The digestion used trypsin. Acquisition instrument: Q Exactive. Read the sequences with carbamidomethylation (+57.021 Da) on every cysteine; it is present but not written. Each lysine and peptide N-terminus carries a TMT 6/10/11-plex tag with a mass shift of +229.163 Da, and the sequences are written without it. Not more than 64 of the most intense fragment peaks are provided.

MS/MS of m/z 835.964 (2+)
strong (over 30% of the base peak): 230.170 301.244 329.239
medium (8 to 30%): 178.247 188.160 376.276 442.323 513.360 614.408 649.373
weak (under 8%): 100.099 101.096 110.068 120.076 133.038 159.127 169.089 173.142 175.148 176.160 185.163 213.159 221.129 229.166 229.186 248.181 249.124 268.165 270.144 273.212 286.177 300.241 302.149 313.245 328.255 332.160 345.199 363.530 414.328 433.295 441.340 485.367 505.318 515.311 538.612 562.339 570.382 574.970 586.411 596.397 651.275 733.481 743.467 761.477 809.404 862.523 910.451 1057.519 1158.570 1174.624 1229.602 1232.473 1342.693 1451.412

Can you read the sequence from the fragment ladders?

Charge 2+ and m/z 835.964 put the neutral mass of the precursor at 1669.913 Da.

y-ion series, C-terminus onward, starting at 19.018 (water plus a proton):
y1 376.276: +357.258 = K(+229.16)
y2 505.318: +129.042 = E
y3 562.339: +57.021 = G
y4 649.373: +87.034 = S
y5 809.404: +160.031 = C(+57.02)
y6 910.451: +101.047 = T
y7 1057.519: +147.068 = F
y8 1158.570: +101.051 = T
y9 1229.602: +71.032 = A
y10 1342.693: +113.091 = L/I
The last y ion falls 328.23 short of MH+, which corresponds to V with the terminal +229.16

In the b series, reading runs from the N-terminus and begins at a proton (1.007):
b1 329.239: +328.232 = V with the terminal +229.16
b2 442.323: +113.084 = L/I
b3 513.360: +71.037 = A
b4 614.408: +101.048 = T
b5 761.477: +147.069 = F
b6 862.523: +101.046 = T

Record: peptide VIATFTCSGEK, matched; mass 1669.911 Da, calculated. Telling L from I takes more than these masses.

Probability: 99%
Annotated peaks: [(221.129, "int(TF-CO)"), (230.170, "whole tag"), (249.124, "int(TF)"), (268.165, "int(IAT-H2O)"), (286.177, "int(IAT)"), (301.244, "a1"), (329.239, "b1"), (376.276, "y1"), (414.328, "a2"), (442.323, "b2"), (485.367, "a3"), (505.318, "y2"), (513.360, "b3"), (562.339, "y3"), (586.411, "a4"), (596.397, "b4-H2O"), (614.408, "b4"), (649.373, "y4"), (733.481, "a5"), (743.467, "b5-H2O"), (761.477, "b5"), (809.404, "y5"), (862.523, "b6"), (910.451, "y6"), (1057.519, "y7"), (1158.570, "y8"), (1229.602, "y9"), (1342.693, "y10")]